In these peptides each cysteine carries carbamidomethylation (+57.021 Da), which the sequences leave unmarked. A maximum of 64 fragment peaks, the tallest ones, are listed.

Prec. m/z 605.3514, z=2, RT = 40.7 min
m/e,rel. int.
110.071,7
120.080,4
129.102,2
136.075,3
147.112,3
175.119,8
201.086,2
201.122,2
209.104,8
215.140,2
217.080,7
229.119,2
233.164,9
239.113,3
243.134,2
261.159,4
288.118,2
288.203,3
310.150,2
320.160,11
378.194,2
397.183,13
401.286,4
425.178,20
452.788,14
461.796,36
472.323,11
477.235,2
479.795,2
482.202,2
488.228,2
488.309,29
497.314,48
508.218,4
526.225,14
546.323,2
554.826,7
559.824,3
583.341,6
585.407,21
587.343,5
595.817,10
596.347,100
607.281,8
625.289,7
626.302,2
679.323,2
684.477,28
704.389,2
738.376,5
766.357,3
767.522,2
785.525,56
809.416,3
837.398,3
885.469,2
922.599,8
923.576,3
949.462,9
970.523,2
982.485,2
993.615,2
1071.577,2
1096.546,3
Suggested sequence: TDAHTVLALIR
Reliability: very high
Not ruled out: none
Modifications: none
Elemental formula: C53H92N16O16
Calculated monoisotopic mass: 1208.6877 Da
Cleavages seen: 10 of 10
Measured neutral mass: 1208.688 Da
Stretches of unproven order: none
Assigned peaks:
mz,ion
110.07,Imm-H
175.12,y1
201.12,internal-TV
209.10,internal-AH
217.08,b2
239.11,internal-HT
288.12,b3
288.20,y2
310.15,internal-AHT
397.18,a4
401.29,y3
425.18,b4
452.79,y8-H2O^2
461.80,y8^2
472.32,y4
488.31,y9-H2O^2
497.31,y9^2
508.22,b5-H2O
526.23,b5
554.83,y10^2
585.41,y5
596.35,p-H2O^2
607.28,b6-H2O
625.29,b6
684.48,y6
738.38,b7
767.52,y7-H2O
785.53,y7
809.42,b8
993.62,y9

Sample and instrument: The sample: run type: standard. Which fragmentation method? HCD. Source: synthetic peptides.